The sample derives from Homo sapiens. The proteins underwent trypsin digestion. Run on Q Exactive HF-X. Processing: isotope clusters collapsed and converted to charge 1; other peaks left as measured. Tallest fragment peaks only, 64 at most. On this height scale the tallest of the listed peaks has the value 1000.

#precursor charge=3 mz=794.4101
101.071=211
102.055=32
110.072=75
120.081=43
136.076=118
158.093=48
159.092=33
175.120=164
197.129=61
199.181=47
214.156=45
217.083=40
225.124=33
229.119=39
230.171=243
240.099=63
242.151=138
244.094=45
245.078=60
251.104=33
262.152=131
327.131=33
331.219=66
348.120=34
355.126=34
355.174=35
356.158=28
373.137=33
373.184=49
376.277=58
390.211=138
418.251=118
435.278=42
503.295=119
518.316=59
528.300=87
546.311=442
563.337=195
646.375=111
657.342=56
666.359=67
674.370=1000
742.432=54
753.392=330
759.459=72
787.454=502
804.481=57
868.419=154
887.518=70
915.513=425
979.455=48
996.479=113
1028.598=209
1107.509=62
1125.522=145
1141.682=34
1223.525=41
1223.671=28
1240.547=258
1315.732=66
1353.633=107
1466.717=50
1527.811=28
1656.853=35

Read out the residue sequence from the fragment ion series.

The precursor appears at m/z 794.4101 with charge 3+; its neutral mass is 2380.208 Da.

y ladder (C-terminus first), start = water + proton (19.018):
y1 175.120: +156.102 = R
y2 262.152: +87.032 = S
y3 390.211: +128.059 = Q
y4 503.295: +113.084 = L/I
y5 666.359: +163.064 = Y
y6 753.392: +87.033 = S
y7 868.419: +115.027 = D
y8 996.479: +128.060 = Q
y9 1125.522: +129.043 = E
y10 1240.547: +115.025 = D
y11 1353.633: +113.086 = L/I
y12 1466.717: +113.084 = L/I
The last y ion falls 914.50 short of MH+, which corresponds to a gap that this step does not resolve

b ladder, starting at 1.007 for a proton, read from the N-terminus:
b1 331.219: +330.212 = T with the terminal +229.16
b2 418.251: +87.032 = S
b3 546.311: +128.060 = Q
b4 674.370: +128.059 = Q
b5 787.454: +113.084 = L/I
b6 915.513: +128.059 = Q
b7 1028.598: +113.085 = L/I
b8 1141.682: +113.084 = L/I

The matched peptide is [TMT6plex]-TSQQLQLIDEQDSYIQSR, calculated mass 2380.207 Da. Telling L from I takes more than these masses.

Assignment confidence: near certain
Peak labels: 101.071 [imm Q], 102.055 [imm E], 136.076 [imm Y], 158.093 [y1-17], 175.120 [y1], 214.156 [int QL-28], 217.083 [int DE-28], 229.119 [int ID], 230.171 [intact tag], 242.151 [int QL], 244.094 [int QD], 245.078 [int DE], 251.104 [int SY], 262.152 [y2], 331.219 [b1], 355.126 [int DEQ-18], 373.137 [int DEQ], 373.184 [y3-17], 390.211 [y3], 418.251 [b2], 503.295 [y4], 518.316 [a3], 528.300 [b3-18], 546.311 [b3], 646.375 [a4], 657.342 [b4-17], 666.359 [y5], 674.370 [b4], 753.392 [y6], 759.459 [a5], 787.454 [b5], 868.419 [y7], 887.518 [a6], 915.513 [b6], 979.455 [y8-17], 996.479 [y8], 1028.598 [b7], 1107.509 [y9-18], 1125.522 [y9], 1141.682 [b8], 1223.525 [y10-17], 1240.547 [y10], 1353.633 [y11], 1466.717 [y12]